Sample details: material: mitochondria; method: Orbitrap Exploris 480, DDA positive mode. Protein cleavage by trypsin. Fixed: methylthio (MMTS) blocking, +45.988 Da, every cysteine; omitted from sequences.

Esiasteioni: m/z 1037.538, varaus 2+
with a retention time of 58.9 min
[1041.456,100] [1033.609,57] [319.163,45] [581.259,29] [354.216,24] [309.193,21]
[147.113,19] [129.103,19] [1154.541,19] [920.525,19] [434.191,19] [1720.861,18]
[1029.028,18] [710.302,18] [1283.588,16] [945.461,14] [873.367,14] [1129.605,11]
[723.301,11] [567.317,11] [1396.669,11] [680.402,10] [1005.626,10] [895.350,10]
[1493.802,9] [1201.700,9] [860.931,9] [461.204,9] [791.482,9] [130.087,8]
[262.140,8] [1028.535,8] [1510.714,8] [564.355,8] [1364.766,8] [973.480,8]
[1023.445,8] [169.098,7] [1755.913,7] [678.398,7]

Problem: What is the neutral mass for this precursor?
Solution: The m/z less the proton mass (1.00728), all multiplied by 2, is 2073.061 Da.

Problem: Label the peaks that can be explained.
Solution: y1+ +K = 147.11, y2+ +D = 262.14, y3+ +G = 319.16, y4+ +D = 434.19, y5+ +F = 581.26, y6+ +E = 710.30, y7+ +Y = 873.37, y9+ +PA = 1041.46, y10+ +I = 1154.54, y11+ +E = 1283.59, y12+ +L = 1396.67, y13+ +N = 1510.71, y15+ +PL = 1720.86, y15++ = 860.93, y18++ +GPA = 973.48, b4+ = 354.22, b6+ +PL = 564.36, b7+ +N = 678.40, b8+ +L = 791.48, b9+ +E = 920.53, b10+ +I = 1033.61, b12+ +PA = 1201.70, b13+ +Y = 1364.77, b14+ +E = 1493.80, b16+ +FD = 1755.91, y1-H2O+ = 129.10, y1-NH3+ = 130.09, y9-H2O+ = 1023.45, b2-NH3+ = 169.10, precursor-H2O++ = 1028.54, precursor-NH3++ = 1029.03, int(PAYE) = 461.20, int(PLNLE) = 567.32, int(PLNLEI) = 680.40, int(PAYEFD) = 723.30

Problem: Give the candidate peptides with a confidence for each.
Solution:
#1 KGPAPLNLEIPAYEFDGDK	90%

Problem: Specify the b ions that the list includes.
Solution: b4, b6, b7, b8, b9, b10, b12, b13, b14 and b16.

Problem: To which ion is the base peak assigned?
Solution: The ion observed at m/z 1041.456 is y9+. It represents the last 9 residues (PAYEFDGDK), charge 1+.

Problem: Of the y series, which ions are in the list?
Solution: y1, y2, y3, y4, y5, y6, y7, y9, y10, y11, y12, y13, y15 and y18.